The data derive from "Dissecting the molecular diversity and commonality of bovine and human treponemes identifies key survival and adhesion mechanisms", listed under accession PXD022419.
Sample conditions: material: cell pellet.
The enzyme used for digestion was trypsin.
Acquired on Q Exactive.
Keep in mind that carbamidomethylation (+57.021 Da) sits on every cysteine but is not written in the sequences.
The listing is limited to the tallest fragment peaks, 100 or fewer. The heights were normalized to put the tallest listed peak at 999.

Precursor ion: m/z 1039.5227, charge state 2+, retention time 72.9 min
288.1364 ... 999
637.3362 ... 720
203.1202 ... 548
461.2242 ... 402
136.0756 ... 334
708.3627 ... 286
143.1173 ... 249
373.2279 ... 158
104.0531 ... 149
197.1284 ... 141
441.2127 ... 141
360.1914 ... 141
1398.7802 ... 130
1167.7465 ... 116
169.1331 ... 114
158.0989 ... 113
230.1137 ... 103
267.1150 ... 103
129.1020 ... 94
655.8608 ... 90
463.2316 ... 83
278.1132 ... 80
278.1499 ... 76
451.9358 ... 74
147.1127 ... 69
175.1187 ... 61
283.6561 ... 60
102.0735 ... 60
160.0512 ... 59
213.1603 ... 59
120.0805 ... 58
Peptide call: MVGIYGGISDTLYAPVYMK (0.90)
PTMs: none
Formula: C96H148N20O27S2
Calculated monoisotopic mass: 2077.0264 Da
Precursor error: +2.1 ppm
Share of listed intensity explained: 66%
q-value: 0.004
Stretches of unproven order: M1-G3, I4-Y13, P15-V16
Peaks accounted for:
288.1364: b3
637.3362: y5
203.1202: a2
136.0756: imm Y
708.3627: y6
104.0531: imm M
197.1284: int. PV
441.2127: y3
360.1914: int. PVY
169.1331: int. PV-CO
129.1020: y1-H2O
278.1132: int. YGG
278.1499: y2
147.1127: y1